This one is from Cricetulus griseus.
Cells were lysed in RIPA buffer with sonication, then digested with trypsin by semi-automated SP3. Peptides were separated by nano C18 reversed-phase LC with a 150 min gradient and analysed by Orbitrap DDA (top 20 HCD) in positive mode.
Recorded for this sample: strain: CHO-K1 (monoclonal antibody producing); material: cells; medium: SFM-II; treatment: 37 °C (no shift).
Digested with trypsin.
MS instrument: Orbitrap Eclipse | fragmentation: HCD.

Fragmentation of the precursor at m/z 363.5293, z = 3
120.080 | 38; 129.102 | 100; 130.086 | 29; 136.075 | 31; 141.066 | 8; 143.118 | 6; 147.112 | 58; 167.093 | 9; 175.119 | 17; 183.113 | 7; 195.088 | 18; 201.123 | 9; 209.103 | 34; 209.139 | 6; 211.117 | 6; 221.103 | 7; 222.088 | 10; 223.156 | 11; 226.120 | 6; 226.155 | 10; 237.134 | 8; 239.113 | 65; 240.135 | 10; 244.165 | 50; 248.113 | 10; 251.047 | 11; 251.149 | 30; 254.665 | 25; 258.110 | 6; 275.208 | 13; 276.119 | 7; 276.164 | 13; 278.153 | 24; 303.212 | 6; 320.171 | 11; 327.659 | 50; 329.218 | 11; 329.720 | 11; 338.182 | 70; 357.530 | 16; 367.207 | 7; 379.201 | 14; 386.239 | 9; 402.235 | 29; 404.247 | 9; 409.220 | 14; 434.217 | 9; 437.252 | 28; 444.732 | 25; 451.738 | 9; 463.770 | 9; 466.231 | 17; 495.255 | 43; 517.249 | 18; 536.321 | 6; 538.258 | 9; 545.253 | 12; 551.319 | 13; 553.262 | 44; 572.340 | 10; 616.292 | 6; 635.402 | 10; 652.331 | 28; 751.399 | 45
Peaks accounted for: 147.11 y1 +K, 278.15 y2 +M, 379.20 y3 +T, 466.23 y4 +S, 553.26 y5 +S, 652.33 y6 +V, 751.40 y7 +V, 444.73 y8 2+ +H, 495.26 y9 2+ +T, 201.12 b2 +VT, 338.18 b3 +H, 437.25 b4 +V, 536.32 b5 +V, 129.10 y1-H2O, 130.09 y1-NH3, 183.11 b2-H2O, 320.17 b3-H2O, 357.53 precursor-H2O 3+, 276.12 SST internal
Interpretation: VTHVVSSTMK
Certainty: 0.99
Theoretical neutral mass: 1087.5696 Da; Cleavages seen: 9 of 9; Measured neutral mass: 1087.566 Da
Likely also present: HLTGEFEKK (3+, m/z 363.53): 251.15 b2, 275.21 y2, 404.25 y3, 409.22 b4, 538.26 b5, 551.32 y4